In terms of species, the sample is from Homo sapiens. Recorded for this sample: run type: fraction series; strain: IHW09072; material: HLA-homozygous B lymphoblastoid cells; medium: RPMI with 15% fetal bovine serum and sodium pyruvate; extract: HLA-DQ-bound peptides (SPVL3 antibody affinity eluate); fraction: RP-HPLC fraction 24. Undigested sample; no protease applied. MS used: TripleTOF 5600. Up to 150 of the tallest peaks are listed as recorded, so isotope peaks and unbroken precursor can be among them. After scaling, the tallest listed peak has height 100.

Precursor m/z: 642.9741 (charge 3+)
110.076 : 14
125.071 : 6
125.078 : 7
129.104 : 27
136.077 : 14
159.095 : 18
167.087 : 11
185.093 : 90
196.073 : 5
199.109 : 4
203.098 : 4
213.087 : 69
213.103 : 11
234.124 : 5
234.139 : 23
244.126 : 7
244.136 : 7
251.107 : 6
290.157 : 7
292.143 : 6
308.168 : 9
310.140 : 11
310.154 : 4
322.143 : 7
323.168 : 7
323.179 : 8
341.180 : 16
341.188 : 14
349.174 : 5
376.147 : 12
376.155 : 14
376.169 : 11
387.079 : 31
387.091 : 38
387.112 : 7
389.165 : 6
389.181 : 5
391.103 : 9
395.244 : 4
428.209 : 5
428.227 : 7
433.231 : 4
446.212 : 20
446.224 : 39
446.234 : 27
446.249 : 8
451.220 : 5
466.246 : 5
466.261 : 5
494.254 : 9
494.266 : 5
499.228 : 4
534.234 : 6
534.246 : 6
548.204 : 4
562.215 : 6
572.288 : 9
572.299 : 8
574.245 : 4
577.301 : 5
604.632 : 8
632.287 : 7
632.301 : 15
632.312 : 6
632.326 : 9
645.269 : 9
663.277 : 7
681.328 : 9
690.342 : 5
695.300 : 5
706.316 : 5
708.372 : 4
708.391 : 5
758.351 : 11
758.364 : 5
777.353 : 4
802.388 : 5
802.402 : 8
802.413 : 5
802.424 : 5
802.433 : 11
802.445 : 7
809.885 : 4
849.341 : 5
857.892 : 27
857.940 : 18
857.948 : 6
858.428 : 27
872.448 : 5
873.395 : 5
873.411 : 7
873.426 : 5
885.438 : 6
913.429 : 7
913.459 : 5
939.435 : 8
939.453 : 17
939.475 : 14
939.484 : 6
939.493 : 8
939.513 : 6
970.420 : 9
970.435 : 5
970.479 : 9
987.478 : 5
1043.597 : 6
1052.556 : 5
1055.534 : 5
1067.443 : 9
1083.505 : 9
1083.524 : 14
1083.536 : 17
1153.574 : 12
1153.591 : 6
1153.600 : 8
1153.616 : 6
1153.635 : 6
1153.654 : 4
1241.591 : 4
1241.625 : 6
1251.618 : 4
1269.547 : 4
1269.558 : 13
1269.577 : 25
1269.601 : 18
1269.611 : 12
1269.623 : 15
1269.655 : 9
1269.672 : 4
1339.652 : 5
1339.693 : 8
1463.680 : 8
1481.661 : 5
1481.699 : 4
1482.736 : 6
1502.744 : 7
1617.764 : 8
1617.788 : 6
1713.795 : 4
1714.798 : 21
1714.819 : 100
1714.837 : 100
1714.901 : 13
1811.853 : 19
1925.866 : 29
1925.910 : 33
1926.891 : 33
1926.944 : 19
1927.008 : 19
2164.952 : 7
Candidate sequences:
- DPPDYWTIHGLWPDKS [confident]
Backbone bonds with an ion: 12 of 15 | Source protein: Ribonuclease T2 (RNASET2, O00584) | Protein positions: 57-72 | Measured neutral mass: 1925.900 Da
Fragment annotation: y3 at 349.174, y4 at 446.224, y5 at 632.301, y7 at 802.402, y8 at 939.475, y9 at 1052.556, y10 at 1153.600, y10++ at 577.301, y11 at 1339.693, y12 at 1502.744, y13 at 1617.764, y14 at 1714.819, y15 at 1811.853, y15+++ at 604.632, b2 at 213.087, b3 at 310.140, b12 at 1481.699, y4-H2O at 428.209, b8-H2O at 970.420, b12-H2O at 1463.680, a2 at 185.093, parent at 1926.891, internal-IHG at 308.168, internal-PDK at 341.180, internal-PDY at 376.147, internal-HGLW at 494.254, internal-PDYWT at 663.277, Y immonium at 136.077